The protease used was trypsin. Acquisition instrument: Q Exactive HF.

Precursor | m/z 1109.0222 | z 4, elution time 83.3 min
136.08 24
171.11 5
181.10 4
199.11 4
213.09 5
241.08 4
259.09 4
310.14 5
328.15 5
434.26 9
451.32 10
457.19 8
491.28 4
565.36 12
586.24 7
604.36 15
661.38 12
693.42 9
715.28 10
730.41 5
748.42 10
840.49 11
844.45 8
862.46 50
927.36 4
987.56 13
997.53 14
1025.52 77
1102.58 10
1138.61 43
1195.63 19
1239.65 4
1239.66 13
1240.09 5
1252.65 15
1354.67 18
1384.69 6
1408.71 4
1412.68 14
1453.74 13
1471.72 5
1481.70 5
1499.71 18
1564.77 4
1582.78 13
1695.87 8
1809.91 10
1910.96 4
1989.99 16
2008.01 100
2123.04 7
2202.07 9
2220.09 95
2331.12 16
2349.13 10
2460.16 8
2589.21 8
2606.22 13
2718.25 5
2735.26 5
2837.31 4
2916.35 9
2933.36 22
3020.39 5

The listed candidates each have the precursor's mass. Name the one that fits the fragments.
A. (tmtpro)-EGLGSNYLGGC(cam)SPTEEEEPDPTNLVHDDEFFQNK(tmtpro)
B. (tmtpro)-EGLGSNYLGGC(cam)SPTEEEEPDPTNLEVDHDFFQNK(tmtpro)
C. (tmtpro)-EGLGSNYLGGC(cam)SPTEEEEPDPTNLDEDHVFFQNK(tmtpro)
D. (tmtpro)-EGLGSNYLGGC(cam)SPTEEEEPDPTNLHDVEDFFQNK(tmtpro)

Choice B ((tmtpro)-EGLGSNYLGGC(cam)SPTEEEEPDPTNLEVDHDFFQNK(tmtpro)). Matching b and y ions: 26 for A, 30 for B, 26 for C and 27 for D.

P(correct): 0.99
Fragment matches:
mz,ion
451.32,y1
565.36,y2
693.42,y3
840.49,y4
987.56,y5
1102.58,y6
1239.65,y7
1354.67,y8
1453.74,y9
1582.78,y10
1695.87,y11
1809.91,y12
1910.96,y13
2008.01,y14
2123.04,y15
2220.09,y16
2349.13,y17
2837.31,y21
434.26,b1
491.28,b2
604.36,b3
661.38,b4
748.42,b5
862.46,b6
1025.52,b7
1138.61,b8
1195.63,b9
1252.65,b10
1412.68,b11
1499.71,b12
1564.77,y10-H2O
1989.99,y14-H2O
2202.07,y16-H2O
2331.12,y17-H2O
2460.16,y18-H2O
2589.21,y19-H2O
2718.25,y20-H2O
2916.35,y22-H2O
730.41,b5-H2O
844.45,b6-H2O
1481.70,b12-H2O
997.53,a7
1384.69,a11
1471.72,a12
171.11,GL internal
181.10,PT-H2O internal
199.11,PT internal
213.09,PD internal
241.08,EE-H2O internal
259.09,EE internal
310.14,PDP internal
328.15,PTE internal
457.19,PTEE internal
586.24,PTEEE internal
715.28,PTEEEE internal
136.08,imm. Y